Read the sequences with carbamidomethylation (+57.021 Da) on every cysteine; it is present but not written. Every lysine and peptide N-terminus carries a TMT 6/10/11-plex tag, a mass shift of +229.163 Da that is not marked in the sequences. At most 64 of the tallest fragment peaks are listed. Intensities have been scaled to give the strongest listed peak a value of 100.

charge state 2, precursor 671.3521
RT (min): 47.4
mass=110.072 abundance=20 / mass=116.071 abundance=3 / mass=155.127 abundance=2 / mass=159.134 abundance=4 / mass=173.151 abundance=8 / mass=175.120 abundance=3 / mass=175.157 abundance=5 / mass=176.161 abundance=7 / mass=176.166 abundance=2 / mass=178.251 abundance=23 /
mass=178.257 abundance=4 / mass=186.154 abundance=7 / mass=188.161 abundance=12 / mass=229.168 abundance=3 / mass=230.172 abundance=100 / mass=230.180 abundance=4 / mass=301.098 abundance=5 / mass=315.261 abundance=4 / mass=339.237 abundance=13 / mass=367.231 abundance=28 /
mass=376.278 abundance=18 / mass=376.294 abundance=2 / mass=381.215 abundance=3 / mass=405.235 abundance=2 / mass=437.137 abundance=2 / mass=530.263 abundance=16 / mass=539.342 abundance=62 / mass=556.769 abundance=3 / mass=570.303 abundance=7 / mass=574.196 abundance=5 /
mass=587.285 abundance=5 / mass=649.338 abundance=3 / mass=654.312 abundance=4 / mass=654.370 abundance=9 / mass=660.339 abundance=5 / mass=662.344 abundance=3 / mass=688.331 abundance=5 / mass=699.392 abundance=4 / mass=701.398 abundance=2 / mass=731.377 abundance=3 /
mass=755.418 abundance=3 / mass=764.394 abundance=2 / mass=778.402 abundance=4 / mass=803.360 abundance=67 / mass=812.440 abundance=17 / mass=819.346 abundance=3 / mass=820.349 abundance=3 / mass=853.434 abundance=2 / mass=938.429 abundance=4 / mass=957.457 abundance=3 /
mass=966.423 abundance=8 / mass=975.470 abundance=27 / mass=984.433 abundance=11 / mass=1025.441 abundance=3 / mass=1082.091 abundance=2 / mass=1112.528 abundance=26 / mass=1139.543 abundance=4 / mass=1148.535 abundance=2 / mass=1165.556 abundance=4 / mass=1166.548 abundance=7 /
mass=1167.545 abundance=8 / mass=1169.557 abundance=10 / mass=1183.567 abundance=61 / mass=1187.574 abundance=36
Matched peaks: 376.278 y1, 539.342 y2, 654.370 y3, 755.418 y4, 812.440 y5, 975.470 y6, 367.231 b1, 530.263 b2, 587.285 b3, 688.331 b4, 803.360 b5, 966.423 b6, 957.457 y6-H2O, 339.237 a1, 660.339 a4, 938.429 a6, 662.344 parent-H2O 2+, 437.137 internal M[Dioxidation]GTD, 110.072 immonium H, 230.172 intact tag
Sequence: HM[Dioxidation]GTDYK
Probability correct: 90%
Mods: dioxidation on M2; Molecular formula: C52[13C]8H94N12[15N]2O18S; Calculated monoisotopic mass: 1340.6800 Da; Error: +7.2 ppm; Explained intensity: 56%; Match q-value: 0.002; Observed mass: 1340.690 Da

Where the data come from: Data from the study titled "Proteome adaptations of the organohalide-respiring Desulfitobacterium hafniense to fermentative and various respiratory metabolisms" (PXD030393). Sample: Desulfitobacterium hafniense DCB-2. The sample: strain: DCB-2; material: cells; extract: OFF-Gel peptide fraction; fraction: 09. The digesting enzyme was trypsin. Precursors were fragmented using HCD; instrument: Orbitrap Fusion Lumos.